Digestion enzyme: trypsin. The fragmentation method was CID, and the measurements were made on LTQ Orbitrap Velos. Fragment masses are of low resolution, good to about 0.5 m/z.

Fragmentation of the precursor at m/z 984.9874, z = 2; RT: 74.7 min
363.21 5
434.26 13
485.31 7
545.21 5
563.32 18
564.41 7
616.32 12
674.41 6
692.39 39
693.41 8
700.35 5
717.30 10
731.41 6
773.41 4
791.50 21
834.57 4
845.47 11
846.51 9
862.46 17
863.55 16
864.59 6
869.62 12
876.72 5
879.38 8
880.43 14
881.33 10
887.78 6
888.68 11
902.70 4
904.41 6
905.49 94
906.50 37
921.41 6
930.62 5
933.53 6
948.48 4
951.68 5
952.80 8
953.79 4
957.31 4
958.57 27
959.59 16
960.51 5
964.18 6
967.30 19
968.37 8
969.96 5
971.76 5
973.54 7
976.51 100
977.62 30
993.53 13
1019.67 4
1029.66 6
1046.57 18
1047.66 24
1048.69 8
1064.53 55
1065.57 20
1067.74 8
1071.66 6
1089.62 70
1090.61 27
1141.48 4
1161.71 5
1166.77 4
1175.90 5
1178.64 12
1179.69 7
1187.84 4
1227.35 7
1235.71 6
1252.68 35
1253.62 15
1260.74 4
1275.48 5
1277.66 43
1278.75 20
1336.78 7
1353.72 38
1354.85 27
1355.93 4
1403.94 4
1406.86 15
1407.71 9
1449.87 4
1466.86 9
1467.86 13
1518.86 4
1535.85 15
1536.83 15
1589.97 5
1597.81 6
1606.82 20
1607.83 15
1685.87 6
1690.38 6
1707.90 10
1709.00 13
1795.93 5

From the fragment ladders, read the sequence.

For precursor m/z 984.9874 and charge 2+: neutral mass 1967.960 Da.

y-ion ladder, read starting at the C-terminus, from H2O plus a proton (19.018):
y 363.21: +344.19 = an unresolved gap
y 434.26: +71.05 = A
y 563.32: +129.06 = E
y 692.39: +129.07 = E
y 791.50: +99.11 = V
y 905.49: +113.99 = N
y 976.51: +71.02 = A
y 1089.62: +113.11 = L/I
y 1252.68: +163.06 = Y
y 1353.72: +101.04 = T
y 1466.86: +113.14 = L/I
y 1597.81: +130.95 = M
The gap from the last y ion to the whole peptide (MH+) is 371.16, which corresponds to an unresolved gap

b ladder, read from the N-terminal end, beginning with a proton (1.007):
b 616.32: +615.31 = an unresolved gap
b 717.30: +100.98 = T
b 880.43: +163.13 = Y
b 993.53: +113.10 = L/I
b 1064.53: +71.00 = A
b 1178.64: +114.11 = N
b 1277.66: +99.02 = V
b 1406.86: +129.20 = E
b 1535.85: +128.99 = E
b 1606.82: +70.97 = A
b 1707.90: +101.08 = T
From the final b ion to the full peptide (MH+, water subtracted): 243.06 = a gap (could be D + K/Q, or E + N, or G + W, or R + S, in either order)

Result: <gap 371.16>MLTYLANVEEAT<gap 243.06>, incomplete where a mass is shown. Leu and Ile weigh the same, so both are written L.

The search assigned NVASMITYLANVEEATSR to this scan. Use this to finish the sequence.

371.16 = NVAS (calculated 371.180)
243.06 = SR (calculated 243.133)
Total: 1967.962 Da calculated, 1967.960 Da from the precursor.

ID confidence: 99%
Marked peaks: 363.21 y3 +TSR, 434.26 y4 +A, 563.32 y5 +E, 692.39 y6 +E, 791.50 y7 +V, 905.49 y8 +N, 976.51 y9 +A, 1089.62 y10 +L, 1252.68 y11 +Y, 1353.72 y12 +T, 1466.86 y13 +I, 1597.81 y14 +M, 616.32 b6, 717.30 b7 +T, 880.43 b8 +Y, 993.53 b9 +L, 1064.53 b10 +A, 1178.64 b11 +N, 1277.66 b12 +V, 1406.86 b13 +E, 1535.85 b14 +E, 1606.82 b15 +A, 1707.90 b16 +T, 674.41 y6-H2O, 773.41 y7-H2O, 958.57 y9-H2O, 1071.66 y10-H2O, 1235.71 y11-NH3, 1336.78 y12-NH3, 1449.87 y13-NH3, 869.62 y16-H2O 2+, 485.31 b5-H2O, 700.35 b7-NH3, 862.46 b8-H2O, 1046.57 b10-H2O, 1047.66 b10-NH3, 1161.71 b11-NH3, 1260.74 b12-NH3, 1518.86 b14-NH3, 564.41 y5 13C, 693.41 y6 13C, 881.33 b8 13C, 906.50 y8 13C, 959.59 y9-H2O 13C, 977.62 y9 13C, 1048.69 b10-NH3 13C, 1065.57 b10 13C, 1090.61 y10 13C, 1179.69 b11 13C, 1253.62 y11 13C, 1278.75 b12 13C, 1354.85 y12 13C, 1407.71 b13 13C, 1536.83 b14 13C, 1607.83 b15 13C